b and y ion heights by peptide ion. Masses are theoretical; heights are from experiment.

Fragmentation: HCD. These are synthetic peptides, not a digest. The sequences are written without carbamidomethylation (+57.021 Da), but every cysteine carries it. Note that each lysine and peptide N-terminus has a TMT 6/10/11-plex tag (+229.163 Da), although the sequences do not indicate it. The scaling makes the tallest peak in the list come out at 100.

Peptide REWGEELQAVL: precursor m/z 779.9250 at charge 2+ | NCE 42
1. <p m="132.102" h="4"/> = y1
2. <p m="231.170" h="7"/> = y2
3. <p m="386.271" h="8"/> = b1
4. <p m="444.232" h="26"/> = b5(2+)
5. <p m="508.754" h="100"/> = b6(2+)
6. <p m="515.314" h="4"/> = b2
7. <p m="565.296" h="41"/> = b7(2+)
8. <p m="629.325" h="88"/> = b8(2+)
9. <p m="664.843" h="10"/> = b9(2+)
10. <p m="701.393" h="2"/> = b3
11. <p m="758.415" h="3"/> = b4
12. <p m="887.457" h="13"/> = b5
13. <p m="1016.500" h="35"/> = b6
14. <p m="1129.584" h="15"/> = b7
15. <p m="1257.642" h="7"/> = b8
16. <p m="1328.680" h="2"/> = b9

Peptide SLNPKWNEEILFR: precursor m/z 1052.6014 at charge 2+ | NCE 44
1. <p m="175.119" h="55"/> = y1
2. <p m="317.202" h="100"/> = b1
3. <p m="322.187" h="13"/> = y2
4. <p m="430.286" h="42"/> = b2
5. <p m="435.271" h="13"/> = y3
6. <p m="544.329" h="68"/> = b3
7. <p m="548.355" h="31"/> = y4
8. <p m="592.863" h="3"/> = b6(2+)
9. <p m="641.382" h="11"/> = b4
10. <p m="649.885" h="7"/> = b7(2+)
11. <p m="677.398" h="20"/> = y5
12. <p m="714.406" h="15"/> = b8(2+)
13. <p m="778.927" h="18"/> = b9(2+)
14. <p m="780.940" h="6"/> = y10(2+)
15. <p m="806.441" h="7"/> = y6
16. <p m="835.469" h="3"/> = b10(2+)
17. <p m="837.962" h="1"/> = y11(2+)
18. <p m="892.011" h="1"/> = b11(2+)
19. <p m="920.484" h="7"/> = y7
20. <p m="998.640" h="3"/> = b5
21. <p m="1106.563" h="10"/> = y8
22. <p m="1184.719" h="1"/> = b6
23. <p m="1298.762" h="1"/> = b7
24. <p m="1556.847" h="1"/> = b9
25. <p m="1560.874" h="5"/> = y10

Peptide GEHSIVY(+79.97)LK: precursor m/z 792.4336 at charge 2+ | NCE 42
1. <p m="287.192" h="27"/> = b1
2. <p m="320.666" h="11"/> = b4(2+)
3. <p m="376.276" h="90"/> = y1
4. <p m="377.208" h="5"/> = b5(2+)
5. <p m="416.234" h="100"/> = b2
6. <p m="489.360" h="37"/> = y2
7. <p m="548.257" h="3"/> = b7(2+)
8. <p m="553.293" h="63"/> = b3
9. <p m="640.325" h="100"/> = b4
10. <p m="732.389" h="26"/> = y3
11. <p m="753.409" h="55"/> = b5
12. <p m="831.458" h="24"/> = y4
13. <p m="852.478" h="42"/> = b6
14. <p m="944.542" h="11"/> = y5
15. <p m="1031.574" h="12"/> = y6
16. <p m="1095.507" h="11"/> = b7
17. <p m="1168.633" h="4"/> = y7

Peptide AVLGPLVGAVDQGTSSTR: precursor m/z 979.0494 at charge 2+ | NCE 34
1. <p m="175.119" h="9"/> = y1
2. <p m="276.167" h="3"/> = y2
3. <p m="301.207" h="65"/> = b1
4. <p m="363.199" h="2"/> = y3
5. <p m="400.276" h="100"/> = b2
6. <p m="450.231" h="3"/> = y4
7. <p m="513.360" h="79"/> = b3
8. <p m="551.278" h="1"/> = y5
9. <p m="570.381" h="53"/> = b4
10. <p m="608.300" h="7"/> = y6
11. <p m="667.434" h="3"/> = b5
12. <p m="694.362" h="2"/> = y14(2+)
13. <p m="722.873" h="1"/> = y15(2+)
14. <p m="736.358" h="87"/> = y7
15. <p m="780.518" h="22"/> = b6
16. <p m="828.949" h="1"/> = y17(2+)
17. <p m="851.385" h="9"/> = y8
18. <p m="879.586" h="28"/> = b7
19. <p m="936.608" h="6"/> = b8
20. <p m="950.454" h="5"/> = y9
21. <p m="1007.645" h="8"/> = b9
22. <p m="1021.491" h="6"/> = y10
23. <p m="1078.512" h="38"/> = y11
24. <p m="1106.714" h="7"/> = b10
25. <p m="1177.581" h="13"/> = y12
26. <p m="1221.740" h="23"/> = b11
27. <p m="1290.665" h="3"/> = y13
28. <p m="1349.799" h="3"/> = b12
29. <p m="1387.718" h="30"/> = y14
30. <p m="1444.739" h="41"/> = y15
31. <p m="1557.823" h="21"/> = y16
32. <p m="1656.891" h="6"/> = y17

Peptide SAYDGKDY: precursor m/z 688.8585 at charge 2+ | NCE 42
1. <p m="317.202" h="52"/> = b1
2. <p m="388.239" h="50"/> = b2
3. <p m="540.808" h="6"/> = b6(2+)
4. <p m="551.303" h="23"/> = b3
5. <p m="598.322" h="31"/> = b7(2+)
6. <p m="654.366" h="7"/> = y3
7. <p m="666.330" h="100"/> = b4
8. <p m="711.387" h="73"/> = y4
9. <p m="723.351" h="11"/> = b5
10. <p m="826.414" h="19"/> = y5
11. <p m="989.478" h="9"/> = y6
12. <p m="1060.515" h="11"/> = y7

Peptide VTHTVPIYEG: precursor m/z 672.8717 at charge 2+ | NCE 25
1. <p m="205.082" h="3"/> = y2
2. <p m="329.239" h="2"/> = b1
3. <p m="368.145" h="29"/> = y3
4. <p m="384.234" h="32"/> = b5(2+)
5. <p m="430.286" h="2"/> = b2
6. <p m="432.761" h="17"/> = b6(2+)
7. <p m="489.303" h="56"/> = b7(2+)
8. <p m="567.345" h="7"/> = b3
9. <p m="570.834" h="28"/> = b8(2+)
10. <p m="578.282" h="91"/> = y5
11. <p m="635.356" h="38"/> = b9(2+)
12. <p m="668.393" h="19"/> = b4
13. <p m="677.350" h="2"/> = y6
14. <p m="767.461" h="100"/> = b5
15. <p m="977.598" h="7"/> = b7
16. <p m="1140.661" h="1"/> = b8

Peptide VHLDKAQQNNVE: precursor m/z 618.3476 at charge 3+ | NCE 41
1. <p m="148.060" h="23"/> = y1
2. <p m="233.652" h="24"/> = b2(2+)
3. <p m="247.129" h="14"/> = y2
4. <p m="290.194" h="9"/> = b3(2+)
5. <p m="329.239" h="73"/> = b1
6. <p m="347.708" h="63"/> = b4(2+)
7. <p m="466.298" h="100"/> = b2
8. <p m="526.337" h="72"/> = b5(2+)
9. <p m="561.855" h="85"/> = b6(2+)
10. <p m="579.382" h="11"/> = b3
11. <p m="625.885" h="99"/> = b7(2+)
12. <p m="689.914" h="27"/> = b8(2+)
13. <p m="694.409" h="41"/> = b4
14. <p m="746.935" h="26"/> = b9(2+)
15. <p m="803.957" h="20"/> = b10(2+)
16. <p m="1122.703" h="2"/> = b6

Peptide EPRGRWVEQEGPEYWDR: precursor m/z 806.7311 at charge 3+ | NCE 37
1. <p m="175.119" h="100"/> = y1
2. <p m="290.146" h="6"/> = y2
3. <p m="306.687" h="2"/> = b3(2+)
4. <p m="359.213" h="38"/> = b1
5. <p m="413.248" h="3"/> = b5(2+)
6. <p m="476.225" h="3"/> = y3
7. <p m="620.343" h="17"/> = b8(2+)
8. <p m="639.289" h="23"/> = y4
9. <p m="684.373" h="4"/> = b9(2+)
10. <p m="748.894" h="13"/> = b10(2+)
11. <p m="777.405" h="6"/> = b11(2+)
12. <p m="865.384" h="9"/> = y6
13. <p m="890.452" h="25"/> = b13(2+)
14. <p m="903.913" h="6"/> = y14(2+)
15. <p m="922.405" h="26"/> = y7
16. <p m="971.984" h="7"/> = b14(2+)
17. <p m="1051.448" h="6"/> = y8
18. <p m="1065.024" h="3"/> = b15(2+)
19. <p m="1122.537" h="30"/> = b16(2+)
20. <p m="1179.506" h="6"/> = y9
21. <p m="1308.549" h="3"/> = y10

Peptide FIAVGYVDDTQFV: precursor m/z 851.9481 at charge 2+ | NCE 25
1. <p m="265.155" h="57"/> = y2
2. <p m="561.360" h="29"/> = b3
3. <p m="660.428" h="56"/> = b4
4. <p m="717.450" h="36"/> = b5
5. <p m="880.513" h="100"/> = b6
6. <p m="979.581" h="96"/> = b7
7. <p m="1094.608" h="27"/> = b8
8. <p m="1209.635" h="30"/> = b9
9. <p m="1310.683" h="34"/> = b10
10. <p m="1438.742" h="38"/> = b11

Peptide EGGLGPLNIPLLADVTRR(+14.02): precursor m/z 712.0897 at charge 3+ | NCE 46
1. <p m="189.135" h="33"/> = y1
2. <p m="273.180" h="9"/> = y4(2+)
3. <p m="345.236" h="1"/> = y2
4. <p m="359.213" h="9"/> = b1
5. <p m="416.234" h="5"/> = b2
6. <p m="422.754" h="2"/> = y7(2+)
7. <p m="446.283" h="1"/> = y3
8. <p m="473.256" h="28"/> = b3
9. <p m="479.296" h="2"/> = y8(2+)
10. <p m="527.822" h="6"/> = y9(2+)
11. <p m="545.352" h="5"/> = y4
12. <p m="586.340" h="24"/> = b4
13. <p m="643.361" h="100"/> = b5
14. <p m="660.379" h="1"/> = y5
15. <p m="731.416" h="2"/> = y6
16. <p m="740.414" h="4"/> = b6
17. <p m="853.498" h="10"/> = b7
18. <p m="967.541" h="15"/> = b8
19. <p m="1054.637" h="3"/> = y9
20. <p m="1080.625" h="1"/> = b9

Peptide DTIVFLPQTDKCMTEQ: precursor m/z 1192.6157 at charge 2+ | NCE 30
1. <p m="345.197" h="17"/> = b1
2. <p m="446.245" h="17"/> = b2
3. <p m="559.329" h="42"/> = b3
4. <p m="658.397" h="59"/> = b4
5. <p m="733.844" h="5"/> = y10(2+)
6. <p m="790.387" h="2"/> = y11(2+)
7. <p m="805.466" h="75"/> = b5
8. <p m="859.000" h="7"/> = b11(2+)
9. <p m="918.550" h="100"/> = b6
10. <p m="939.016" h="7"/> = b12(2+)
11. <p m="1004.536" h="10"/> = b13(2+)
12. <p m="1015.603" h="1"/> = b7
13. <p m="1025.496" h="25"/> = y6
14. <p m="1055.060" h="11"/> = b14(2+)
15. <p m="1119.581" h="29"/> = b15(2+)
16. <p m="1140.523" h="6"/> = y7
17. <p m="1143.661" h="2"/> = b8
18. <p m="1241.570" h="7"/> = y8
19. <p m="1359.736" h="7"/> = b10
20. <p m="1369.629" h="2"/> = y9
21. <p m="1466.682" h="79"/> = y10
22. <p m="1579.766" h="13"/> = y11
23. <p m="1726.834" h="11"/> = y12
24. <p m="1825.903" h="5"/> = y13

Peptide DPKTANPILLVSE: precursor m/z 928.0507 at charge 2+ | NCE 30
1. <p m="235.092" h="5"/> = y2
2. <p m="334.161" h="2"/> = y3
3. <p m="345.197" h="15"/> = b1
4. <p m="543.321" h="18"/> = b6(2+)
5. <p m="591.848" h="12"/> = b7(2+)
6. <p m="648.390" h="55"/> = b8(2+)
7. <p m="704.932" h="100"/> = b9(2+)
8. <p m="761.474" h="89"/> = b10(2+)
9. <p m="770.466" h="1"/> = y7
10. <p m="811.008" h="32"/> = b11(2+)
11. <p m="854.524" h="7"/> = b12(2+)
12. <p m="1085.635" h="3"/> = b6
13. <p m="1295.772" h="1"/> = b8
14. <p m="1408.856" h="1"/> = b9
15. <p m="1510.904" h="1"/> = y12